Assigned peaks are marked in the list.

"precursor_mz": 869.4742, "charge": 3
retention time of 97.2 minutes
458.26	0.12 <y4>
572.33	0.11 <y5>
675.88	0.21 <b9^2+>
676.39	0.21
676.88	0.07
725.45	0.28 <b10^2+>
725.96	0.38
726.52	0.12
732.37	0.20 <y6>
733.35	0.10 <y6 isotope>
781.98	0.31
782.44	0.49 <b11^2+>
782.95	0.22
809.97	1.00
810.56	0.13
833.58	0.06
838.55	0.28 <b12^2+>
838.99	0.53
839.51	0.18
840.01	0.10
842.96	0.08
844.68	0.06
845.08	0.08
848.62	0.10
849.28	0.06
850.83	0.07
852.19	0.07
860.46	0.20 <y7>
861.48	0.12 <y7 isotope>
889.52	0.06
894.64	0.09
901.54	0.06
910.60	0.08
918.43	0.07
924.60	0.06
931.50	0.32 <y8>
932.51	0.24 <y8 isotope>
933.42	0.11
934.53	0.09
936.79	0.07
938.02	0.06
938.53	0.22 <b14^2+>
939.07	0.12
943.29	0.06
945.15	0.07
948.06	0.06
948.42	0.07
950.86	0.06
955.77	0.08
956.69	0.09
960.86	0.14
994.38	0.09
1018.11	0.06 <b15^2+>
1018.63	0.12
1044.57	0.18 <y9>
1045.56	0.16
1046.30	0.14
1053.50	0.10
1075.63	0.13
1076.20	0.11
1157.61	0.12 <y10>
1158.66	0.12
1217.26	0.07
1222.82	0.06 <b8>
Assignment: [TMTpro]-RDYEAIGIQVLLAQC[Carbamidomethyl]NPSVR (confident, 99%)
Chemical formula: C107[13C]7H189N31[15N]2O34S
Mass error: +1.4 ppm
Bonds covered: 9 of 19
Order not fixed by the main ion series: R1-I8, P17-R20

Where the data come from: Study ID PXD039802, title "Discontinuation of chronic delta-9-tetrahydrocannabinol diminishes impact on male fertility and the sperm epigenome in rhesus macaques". This one is from Macaca mulatta. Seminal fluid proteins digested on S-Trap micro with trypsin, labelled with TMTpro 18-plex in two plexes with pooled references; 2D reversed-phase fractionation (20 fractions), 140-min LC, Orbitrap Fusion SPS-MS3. Sample conditions: run type: fraction series; material: seminal fluid; mixed conditions: pre-THC, moderate THC, heavy THC and post-discontinuation samples plus pooled reference. Digestion: trypsin. Spectra were acquired on Orbitrap Fusion. Expect fragment mass errors of up to 0.5 m/z.